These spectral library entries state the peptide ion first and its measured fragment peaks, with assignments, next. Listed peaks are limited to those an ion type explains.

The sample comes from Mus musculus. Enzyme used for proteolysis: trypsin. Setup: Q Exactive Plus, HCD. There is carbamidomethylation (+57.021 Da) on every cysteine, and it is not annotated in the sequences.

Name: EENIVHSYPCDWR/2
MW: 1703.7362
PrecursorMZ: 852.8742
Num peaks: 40
159.091 4 immonium W
175.118 14 y1
200.139 8 internal NI-CO
225.097 5 internal HS
228.134 5 internal NI
231.096 4 a2
237.134 6 internal VH
241.081 10 b2-H2O
259.092 13 b2
344.170 4 y2-NH3
355.124 34 b3-H2O
361.197 100 y2
373.135 39 b3
388.161 4 internal HSY
458.224 12 a4
468.209 9 b4-H2O
486.218 16 b4
551.728 5 y8-H2O^2
557.295 3 a5
560.733 12 y8^2
585.288 5 b5
610.262 4 y9^2
694.351 3 a6
704.336 4 b6-H2O
716.279 6 y5-NH3
722.345 9 b6
733.301 27 y5
791.369 6 b7-H2O
809.380 7 b7
843.868 6 prec-H2O^2
896.369 19 y6
954.423 5 b8-H2O
955.418 7 b8-NH3
972.439 3 b8
983.400 49 y7
1103.441 4 y8-NH3
1120.460 60 y8
1219.529 27 y9
1332.618 3 y10
1344.539 6 b11
How sure: secure

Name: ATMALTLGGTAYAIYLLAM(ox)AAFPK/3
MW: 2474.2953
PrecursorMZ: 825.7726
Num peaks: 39
173.091 21 b2
185.128 6 internal AL
219.079 8 internal AM(ox)
226.154 17 y2-H2O
244.165 100 y2
249.159 12 internal IY-CO
268.165 8 internal ALT-H2O
277.154 10 internal IY
286.121 20 b3-H2O
286.174 20 internal ALT
290.116 9 internal AM(ox)A
304.131 14 b3
375.168 18 b4
391.233 55 y3
462.270 12 y4
470.239 6 b5-H2O
488.251 8 b5
533.307 15 y5
571.286 18 b6-H2O
589.294 9 b6
680.340 12 y6
684.375 12 b7-H2O
687.382 18 y7-CH4SO
702.384 6 b7
751.378 32 y7
800.463 17 y8-CH4SO
830.439 7 y15^2
864.463 27 y8
899.463 6 b10-H2O
913.550 10 y9-CH4SO
970.497 9 b11-H2O
977.543 15 y9
1076.607 16 y10-CH4SO
1140.609 18 y10
1189.697 5 y11-CH4SO
1204.600 9 b13-H2O
1222.608 6 b13
1253.687 8 y11
1324.726 6 y12
How sure: secure